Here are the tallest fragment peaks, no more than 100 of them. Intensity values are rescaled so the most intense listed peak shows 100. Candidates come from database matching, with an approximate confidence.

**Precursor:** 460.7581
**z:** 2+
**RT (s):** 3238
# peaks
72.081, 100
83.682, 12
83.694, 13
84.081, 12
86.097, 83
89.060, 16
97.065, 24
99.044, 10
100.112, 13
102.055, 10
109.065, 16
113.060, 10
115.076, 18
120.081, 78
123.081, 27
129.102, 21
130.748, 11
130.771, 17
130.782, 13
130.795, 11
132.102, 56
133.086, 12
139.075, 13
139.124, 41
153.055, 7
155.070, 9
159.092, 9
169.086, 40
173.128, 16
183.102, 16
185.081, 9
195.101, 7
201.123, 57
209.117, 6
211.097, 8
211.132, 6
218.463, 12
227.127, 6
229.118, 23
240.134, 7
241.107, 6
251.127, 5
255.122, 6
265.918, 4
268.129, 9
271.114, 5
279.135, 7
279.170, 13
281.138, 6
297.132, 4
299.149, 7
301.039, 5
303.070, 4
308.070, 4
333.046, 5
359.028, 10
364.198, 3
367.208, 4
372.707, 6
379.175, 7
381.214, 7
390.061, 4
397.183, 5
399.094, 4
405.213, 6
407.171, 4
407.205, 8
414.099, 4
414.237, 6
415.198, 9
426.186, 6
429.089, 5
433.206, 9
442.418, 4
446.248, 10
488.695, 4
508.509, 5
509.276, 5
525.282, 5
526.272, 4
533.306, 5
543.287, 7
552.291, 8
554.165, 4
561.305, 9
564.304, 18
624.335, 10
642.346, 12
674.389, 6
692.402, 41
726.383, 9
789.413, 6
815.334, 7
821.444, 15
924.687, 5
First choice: VEKPSTFI 0.50; else VEKDAVFI 0.30
Another sequence also explains some of the peaks.
Measured neutral mass: 919.502 Da
Fragment annotation (top candidate):
132.102	y1
279.170	y2
564.304	y5
692.402	y6
821.444	y7
229.118	b2
642.346	b6
789.413	b7
674.389	y6-H2O
624.335	b6-H2O
201.123	a2
414.237	internal-KPST
433.206	internal-PSTF
72.081	V immonium
84.081	K-NH3 immonium
86.097	L/I immonium
102.055	E immonium
120.081	F immonium

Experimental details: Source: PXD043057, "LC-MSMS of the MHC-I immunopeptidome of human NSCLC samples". This sample is of Homo sapiens origin. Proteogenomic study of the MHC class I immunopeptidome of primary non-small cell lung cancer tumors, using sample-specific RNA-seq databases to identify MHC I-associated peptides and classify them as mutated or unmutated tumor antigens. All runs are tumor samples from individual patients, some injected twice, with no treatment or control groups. The peptides were not produced by a protease digestion step. The spectra were recorded on orbitrap.